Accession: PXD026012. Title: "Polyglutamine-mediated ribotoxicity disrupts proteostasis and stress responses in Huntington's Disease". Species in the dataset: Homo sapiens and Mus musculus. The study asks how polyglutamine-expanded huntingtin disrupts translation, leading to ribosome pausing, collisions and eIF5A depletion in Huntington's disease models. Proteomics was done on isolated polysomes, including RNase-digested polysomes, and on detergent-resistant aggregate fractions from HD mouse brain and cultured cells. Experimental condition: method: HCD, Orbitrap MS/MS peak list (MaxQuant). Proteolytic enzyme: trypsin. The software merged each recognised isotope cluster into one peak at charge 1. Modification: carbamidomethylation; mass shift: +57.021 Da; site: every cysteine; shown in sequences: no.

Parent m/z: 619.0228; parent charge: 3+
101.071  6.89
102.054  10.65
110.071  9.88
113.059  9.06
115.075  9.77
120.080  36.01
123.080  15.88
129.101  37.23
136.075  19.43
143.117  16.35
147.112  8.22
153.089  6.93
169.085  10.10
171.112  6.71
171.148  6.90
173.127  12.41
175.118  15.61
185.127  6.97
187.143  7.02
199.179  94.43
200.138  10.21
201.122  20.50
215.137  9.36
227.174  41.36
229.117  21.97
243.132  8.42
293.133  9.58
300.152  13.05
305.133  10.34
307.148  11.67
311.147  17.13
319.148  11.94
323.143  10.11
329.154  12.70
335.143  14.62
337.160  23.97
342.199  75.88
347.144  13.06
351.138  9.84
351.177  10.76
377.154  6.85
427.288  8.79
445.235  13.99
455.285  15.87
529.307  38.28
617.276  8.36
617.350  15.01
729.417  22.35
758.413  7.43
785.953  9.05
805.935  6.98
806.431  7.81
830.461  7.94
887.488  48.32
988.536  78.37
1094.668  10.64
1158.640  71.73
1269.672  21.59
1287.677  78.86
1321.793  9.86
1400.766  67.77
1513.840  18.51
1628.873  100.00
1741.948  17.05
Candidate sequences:
1. LLDLLEGLTGTSLPKER, confident
Modifications: none | Elemental formula: C82H143N21O27 | Calculated monoisotopic mass: 1854.0462 Da | Error: +0.2 ppm | Matched intensity: 69% | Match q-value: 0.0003 | Measured neutral mass: 1854.047 Da | Order not fixed by the main ion series: G7-L8, S12-L13, P14-E16
Annotation: Imm-E = 102.054; internal GL-CO = 143.117; internal GL = 171.112; internal SL-CO = 173.127; y(1) = 175.118; internal LT-CO = 187.143; a(2) = 199.179; internal SL = 201.122; internal LT = 215.137; b(2) = 227.174; internal LD = 229.117; internal LE = 243.132; internal LEG = 300.152; b(3) = 342.199; a(4) = 427.288; b(4) = 455.285; y(4) = 529.307; y(6) = 729.417; y(15)-H2O^2+ = 805.935; y(15)-NH3^2+ = 806.431; y(7) = 830.461; y(8) = 887.488; y(9) = 988.536; y(11) = 1158.640; y(12)-H2O = 1269.672; y(12) = 1287.677; y(13) = 1400.766; y(14) = 1513.840; y(15) = 1628.873; y(16) = 1741.948